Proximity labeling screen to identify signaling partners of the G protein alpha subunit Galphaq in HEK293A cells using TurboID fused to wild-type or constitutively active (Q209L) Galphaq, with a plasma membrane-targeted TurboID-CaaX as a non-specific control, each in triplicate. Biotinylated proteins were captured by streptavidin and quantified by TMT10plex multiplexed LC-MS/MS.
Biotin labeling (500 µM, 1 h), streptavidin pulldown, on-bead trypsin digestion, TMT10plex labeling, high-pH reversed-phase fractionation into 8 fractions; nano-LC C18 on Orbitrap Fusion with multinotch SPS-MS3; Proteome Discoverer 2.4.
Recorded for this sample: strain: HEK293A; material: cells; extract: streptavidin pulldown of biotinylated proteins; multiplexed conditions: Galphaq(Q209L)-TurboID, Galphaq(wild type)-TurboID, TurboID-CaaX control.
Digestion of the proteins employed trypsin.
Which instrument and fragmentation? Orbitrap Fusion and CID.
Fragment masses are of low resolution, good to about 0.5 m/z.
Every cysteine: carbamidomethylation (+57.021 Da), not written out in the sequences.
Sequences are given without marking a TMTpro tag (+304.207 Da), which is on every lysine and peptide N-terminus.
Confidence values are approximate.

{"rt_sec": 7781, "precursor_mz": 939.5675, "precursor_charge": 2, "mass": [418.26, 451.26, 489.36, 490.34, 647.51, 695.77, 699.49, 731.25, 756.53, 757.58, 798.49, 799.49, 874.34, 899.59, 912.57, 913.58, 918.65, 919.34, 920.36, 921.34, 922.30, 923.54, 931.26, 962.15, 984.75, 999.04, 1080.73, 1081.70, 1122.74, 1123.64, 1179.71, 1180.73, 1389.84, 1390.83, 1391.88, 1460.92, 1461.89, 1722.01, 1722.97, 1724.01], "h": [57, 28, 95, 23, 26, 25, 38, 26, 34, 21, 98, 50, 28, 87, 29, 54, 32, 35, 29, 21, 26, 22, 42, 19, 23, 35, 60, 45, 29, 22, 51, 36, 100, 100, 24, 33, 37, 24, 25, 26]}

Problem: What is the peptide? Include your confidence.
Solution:
1. LAPLGPLNPSYK | 0.99

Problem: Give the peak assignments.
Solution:
ion	m/z
y10 isotope	1390.83
y10	1389.84
y4	798.49
b2	489.36
b8	1080.73
b1	418.26
y8	1179.71
y4 isotope	799.49
b8 isotope	1081.70
b4	699.49
y11 isotope	1461.89
y8 isotope	1180.73
b5	756.53
y11	1460.92
y5	912.57
y7	1122.74
y1	451.26
y11++	731.25
y10++	695.77
b2 isotope	490.34
y7 isotope	1123.64
b5 isotope	757.58

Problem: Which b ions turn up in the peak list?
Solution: b1, b2, b4, b5 and b8.